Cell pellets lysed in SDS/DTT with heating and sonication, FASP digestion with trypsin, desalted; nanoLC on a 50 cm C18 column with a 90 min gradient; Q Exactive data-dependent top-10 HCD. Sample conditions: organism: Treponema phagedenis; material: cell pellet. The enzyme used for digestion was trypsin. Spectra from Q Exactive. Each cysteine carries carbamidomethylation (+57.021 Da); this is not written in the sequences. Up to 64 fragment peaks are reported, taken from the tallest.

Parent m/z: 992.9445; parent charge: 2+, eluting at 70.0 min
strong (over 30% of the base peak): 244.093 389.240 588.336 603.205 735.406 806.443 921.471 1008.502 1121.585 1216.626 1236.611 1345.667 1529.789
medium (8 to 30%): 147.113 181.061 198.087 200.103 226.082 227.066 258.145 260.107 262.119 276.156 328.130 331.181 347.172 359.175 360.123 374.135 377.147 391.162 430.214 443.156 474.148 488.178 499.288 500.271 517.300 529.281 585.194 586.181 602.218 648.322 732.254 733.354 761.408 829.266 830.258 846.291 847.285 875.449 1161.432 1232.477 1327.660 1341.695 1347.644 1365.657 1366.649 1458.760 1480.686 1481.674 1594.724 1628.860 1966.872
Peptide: QDFNDEDLSDAFAQLEK (near certain)
Modifications: none
Monoisotopic mass: 1983.8698 Da
Precursor mass error: +2.4 ppm
Matched intensity: 62%
Source protein: Chromosome partitioning protein ParB (FUT82_08495, A0A0B7GSB4)
Position in protein: 88-104
Fragment matches:
147.113,y(1)
276.156,y(2)
389.240,y(3)
517.300,y(4)
588.336,y(5)
735.406,y(6)
806.443,y(7)
921.471,y(8)
1008.502,y(9)
1121.585,y(10)
1236.611,y(11)
1365.657,y(12)
1480.686,y(13)
1594.724,y(14)
244.093,b(2)
391.162,b(3)
258.145,y(2)-H2O
499.288,y(4)-H2O
500.271,y(4)-NH3
1347.644,y(12)-H2O
226.082,b(2)-H2O
227.066,b(2)-NH3
374.135,b(3)-NH3
488.178,b(4)-NH3
602.218,b(5)-H2O
603.205,b(5)-NH3
732.254,b(6)-NH3
846.291,b(7)-H2O
1161.432,b(10)-H2O
1232.477,b(11)-H2O
200.103,AQ internal
262.119,FN internal
347.172,FAQ internal
377.147,DFN internal
474.148,NDED internal
1366.649,y(12) isotope